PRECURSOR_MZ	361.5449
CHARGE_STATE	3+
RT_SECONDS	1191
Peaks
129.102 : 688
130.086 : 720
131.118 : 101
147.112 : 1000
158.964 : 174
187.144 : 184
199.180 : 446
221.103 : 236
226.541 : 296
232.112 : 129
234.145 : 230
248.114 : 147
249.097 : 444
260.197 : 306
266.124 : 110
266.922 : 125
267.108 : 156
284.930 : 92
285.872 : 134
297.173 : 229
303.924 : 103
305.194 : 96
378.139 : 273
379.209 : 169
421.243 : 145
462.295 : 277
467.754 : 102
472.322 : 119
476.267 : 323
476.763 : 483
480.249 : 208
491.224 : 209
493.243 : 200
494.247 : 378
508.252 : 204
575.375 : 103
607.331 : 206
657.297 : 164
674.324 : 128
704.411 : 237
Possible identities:
1) LQHELTTIK	near certain, 99%
PTMs: none
Molecular formula: C48H83N13O15
Mass error: -0.3 ppm
Intensity explained: 55%
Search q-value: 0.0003
Protein match: Pyruvate decarboxylase (FOMPIDRAFT_1025354, S8DTF3)
Protein positions: 16-24
Precursor neutral mass: 1081.613 Da
Identified fragments: y1 at 147.11, y2 at 260.20, y4 at 462.30, y5 at 575.38, y6 at 704.41, y7²⁺ at 421.24, b3 at 379.21, b4 at 508.25, y1-H2O at 129.10, y1-NH3 at 130.09, y8-H2O²⁺ at 476.27, y8-NH3²⁺ at 476.76, b4-NH3 at 491.22, internal HE-H2O at 249.10, internal QH at 266.12, internal HE at 267.11

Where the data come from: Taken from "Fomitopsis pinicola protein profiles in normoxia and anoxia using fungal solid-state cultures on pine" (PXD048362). Sampled organism(s): Fomitopsis pinicola. Proteins were digested with trypsin. MS/MS acquired on Orbitrap Exploris 480.